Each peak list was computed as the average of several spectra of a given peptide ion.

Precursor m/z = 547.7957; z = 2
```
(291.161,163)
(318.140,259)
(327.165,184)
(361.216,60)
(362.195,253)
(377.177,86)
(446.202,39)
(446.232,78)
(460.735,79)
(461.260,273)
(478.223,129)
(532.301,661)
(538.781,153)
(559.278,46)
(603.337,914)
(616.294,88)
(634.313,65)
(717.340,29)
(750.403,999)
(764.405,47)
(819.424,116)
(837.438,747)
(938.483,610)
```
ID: GVTSFAAVASGK, probability 0.99
PTMs: none | Formula: C48H79N13O16 | Calculated monoisotopic mass: 1093.5768 Da | Share of listed intensity explained: 89% | Residues whose order the peaks leave open: G1-V2, S10-K12
Marked peaks: y3 291.161; b4-H2O 327.165; y4 362.195; SFAA internal 377.177; y10-H2O++ 460.735; y5 461.260; y6 532.301; p-H2O++ 538.781; y7 603.337; b7-H2O 616.294; b7 634.313; y8 750.403; y9-H2O 819.424; y9 837.438; y10 938.483

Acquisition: Origin (species): Zea mays. Spectra were acquired by CID fragmentation.